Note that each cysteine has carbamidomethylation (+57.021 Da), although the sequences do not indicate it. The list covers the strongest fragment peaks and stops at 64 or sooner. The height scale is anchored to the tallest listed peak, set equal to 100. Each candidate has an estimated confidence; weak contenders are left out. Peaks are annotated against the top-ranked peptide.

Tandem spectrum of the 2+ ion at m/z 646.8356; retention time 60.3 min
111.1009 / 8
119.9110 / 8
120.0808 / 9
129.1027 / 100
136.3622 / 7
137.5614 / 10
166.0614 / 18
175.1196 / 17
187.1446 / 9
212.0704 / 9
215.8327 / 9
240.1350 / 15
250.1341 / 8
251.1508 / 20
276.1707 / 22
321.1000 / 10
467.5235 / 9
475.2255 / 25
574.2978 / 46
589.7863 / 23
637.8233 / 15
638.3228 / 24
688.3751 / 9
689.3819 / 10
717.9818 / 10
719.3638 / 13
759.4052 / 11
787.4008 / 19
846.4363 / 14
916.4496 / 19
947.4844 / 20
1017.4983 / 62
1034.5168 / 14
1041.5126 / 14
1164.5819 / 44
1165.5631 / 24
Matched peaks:
* 120.0808 = immonium F
* 175.1196 = y1+
* 276.1707 = b2+
* 475.2255 = y5+
* 574.2978 = y6+
* 637.8233 = p-H2O++
* 638.3228 = p-NH3++
* 719.3638 = b6+
* 787.4008 = y8+
* 916.4496 = y9+
* 1017.4983 = y10+
* 1164.5819 = y11+
Interpretation: KFTENVVGGGER (0.99)
Modified residues: none
Intensity explained: 45%
Cleavages seen: 7 of 11
Taxon: Saccharomyces cerevisiae
Measured neutral mass: 1291.657 Da
Stretches of unproven order: N5-V6, G8-E11

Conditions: Sample: Saccharomyces cerevisiae. The study asks how nucleocytoplasmic shuttling of the yeast mRNA decay factor Xrn1, imported by the karyopherin Kap120 through two nuclear localization sequences, controls mRNA synthesis and decay. Proteomics runs profile the interactome of FLAG-tagged Xrn1 purified from yeast. Sample conditions: treatment: anti-FLAG pull-down (bait Xrn1-FLAG); extract: SDS-PAGE in-gel tryptic digest. Digested with trypsin. The measurements used Q Exactive as the mass spectrometer and HCD for fragmentation.